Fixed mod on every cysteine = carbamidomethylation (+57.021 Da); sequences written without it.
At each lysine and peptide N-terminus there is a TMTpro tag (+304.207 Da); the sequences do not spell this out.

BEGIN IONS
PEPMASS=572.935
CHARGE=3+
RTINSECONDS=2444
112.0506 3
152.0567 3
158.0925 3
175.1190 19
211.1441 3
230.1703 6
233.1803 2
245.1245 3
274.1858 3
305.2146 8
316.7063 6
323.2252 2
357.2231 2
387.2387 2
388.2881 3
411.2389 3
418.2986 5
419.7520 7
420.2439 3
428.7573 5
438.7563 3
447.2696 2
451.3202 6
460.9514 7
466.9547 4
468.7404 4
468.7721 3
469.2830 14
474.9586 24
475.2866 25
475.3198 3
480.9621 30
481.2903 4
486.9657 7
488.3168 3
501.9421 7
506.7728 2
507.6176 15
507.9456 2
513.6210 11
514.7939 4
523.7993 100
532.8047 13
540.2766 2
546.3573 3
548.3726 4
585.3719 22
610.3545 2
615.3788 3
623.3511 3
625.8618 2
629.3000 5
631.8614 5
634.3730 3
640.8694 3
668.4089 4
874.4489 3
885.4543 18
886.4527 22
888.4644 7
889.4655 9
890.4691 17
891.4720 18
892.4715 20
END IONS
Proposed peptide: S[Phospho]RS[Phospho]RT[Phospho]PLISR
Confidence: 80%
Neutral mass: 1715.783 Da
Ion assignments: 158.0925 y_1-17 | 175.1190 y_1 | 245.1245 y_2-17 | 305.2146 intact tag | 357.2231 y_3-18 | 488.3168 y_4 | 540.2766 precursor-98^3 | 585.3719 y_5 | 668.4089 y_6-98

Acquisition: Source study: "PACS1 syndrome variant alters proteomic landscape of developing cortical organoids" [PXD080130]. The analysed material came from Homo sapiens. Sample details: material: cortical organoids. The proteins underwent trypsin digestion. The mass spectrometer used was Orbitrap Fusion Lumos, with HCD as the fragmentation method.